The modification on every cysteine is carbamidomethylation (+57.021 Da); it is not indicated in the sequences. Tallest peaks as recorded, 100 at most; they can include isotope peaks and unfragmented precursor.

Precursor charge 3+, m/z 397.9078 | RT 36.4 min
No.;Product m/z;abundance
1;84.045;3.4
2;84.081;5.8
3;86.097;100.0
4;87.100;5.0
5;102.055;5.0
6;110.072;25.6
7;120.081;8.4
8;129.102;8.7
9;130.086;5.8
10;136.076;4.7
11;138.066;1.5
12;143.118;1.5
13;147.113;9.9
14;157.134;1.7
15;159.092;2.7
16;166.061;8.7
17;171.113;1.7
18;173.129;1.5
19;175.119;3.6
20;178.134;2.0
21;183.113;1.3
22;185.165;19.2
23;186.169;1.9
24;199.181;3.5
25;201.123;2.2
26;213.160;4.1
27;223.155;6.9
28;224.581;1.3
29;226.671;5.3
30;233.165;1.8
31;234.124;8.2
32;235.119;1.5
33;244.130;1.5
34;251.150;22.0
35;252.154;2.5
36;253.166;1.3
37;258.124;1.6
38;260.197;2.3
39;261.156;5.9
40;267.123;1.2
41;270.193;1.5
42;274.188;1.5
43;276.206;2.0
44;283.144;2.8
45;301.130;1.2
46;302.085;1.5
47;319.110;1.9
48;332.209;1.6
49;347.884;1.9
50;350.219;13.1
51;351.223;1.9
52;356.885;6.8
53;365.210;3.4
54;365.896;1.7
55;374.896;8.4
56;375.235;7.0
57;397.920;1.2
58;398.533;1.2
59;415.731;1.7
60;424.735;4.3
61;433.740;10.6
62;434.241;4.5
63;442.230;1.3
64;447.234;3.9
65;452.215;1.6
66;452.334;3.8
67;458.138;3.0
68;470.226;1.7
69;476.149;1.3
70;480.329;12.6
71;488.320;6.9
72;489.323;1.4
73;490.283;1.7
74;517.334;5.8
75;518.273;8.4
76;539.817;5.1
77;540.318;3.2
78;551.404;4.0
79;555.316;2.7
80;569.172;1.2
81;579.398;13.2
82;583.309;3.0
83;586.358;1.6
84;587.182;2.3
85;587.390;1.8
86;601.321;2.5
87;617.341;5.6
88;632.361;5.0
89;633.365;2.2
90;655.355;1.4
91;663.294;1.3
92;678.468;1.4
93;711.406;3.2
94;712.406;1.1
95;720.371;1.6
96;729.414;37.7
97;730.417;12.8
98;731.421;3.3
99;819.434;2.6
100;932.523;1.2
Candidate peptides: {"IVLHPN[Deamidated]GSLLK": 0.99}
PTMs: deamidation on N6 | Calculated monoisotopic mass: 1190.7023 Da | Mass error: -0.6 ppm | Share of listed intensity explained: 63% | Backbone bonds with an ion: 9 of 10 | Protein match: C4-dicarboxylate ABC transporter substrate-binding protein (H16_A1508, Q0KBI1)
Identified fragments: 86.097: imm. L/I | 729.414: y7 | 110.072: imm. H | 251.150: internal-LH | 185.165: a2 | 350.219: internal-VLH | 730.417: y7 iso1 | 433.740: y8^2 | 147.113: y1 | 129.102: y1-H2O | 223.155: internal-LH-CO | 84.081: imm. K-NH3 | 517.334: y5 | 130.086: y1-NH3 | 539.817: y10^2 | 87.100: imm. L/I iso1 | 632.361: y6 | 434.241: y8^2 iso1 | 424.735: y8-H2O^2 | 213.160: b2 | 365.210: y7^2 | 731.421: y7 iso2 | 711.406: y7-H2O | 540.318: y10^2 iso1 | 583.309: internal-PN[Deamidated]GSLL | 819.434: b8 | 252.154: internal-LH iso1 | 260.197: y2 | 201.123: internal-SL | 633.365: y6 iso1 | 351.223: internal-VLH iso1 | 186.169: a2 iso1 | 490.283: y9^2 | 470.226: internal-PN[Deamidated]GSL | 173.129: internal-SL-CO | 235.119: internal-HP | 183.113: internal-SL-H2O | 932.523: b9 | 712.406: y7-H2O iso1

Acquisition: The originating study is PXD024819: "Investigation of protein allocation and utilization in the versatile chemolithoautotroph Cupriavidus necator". This one is from Cupriavidus necator H16. Conditions of this sample: strain: H16 (DSM 428); genome: GCA_000009285.2; material: whole cells; setting: chemostat steady state; medium: minimal medium, ammonium limitation (fructose carbon source); dilution rate: 0.20 per hour. Enzyme: trypsin. Peptides were fragmented with HCD and the spectra were recorded on Q Exactive HF.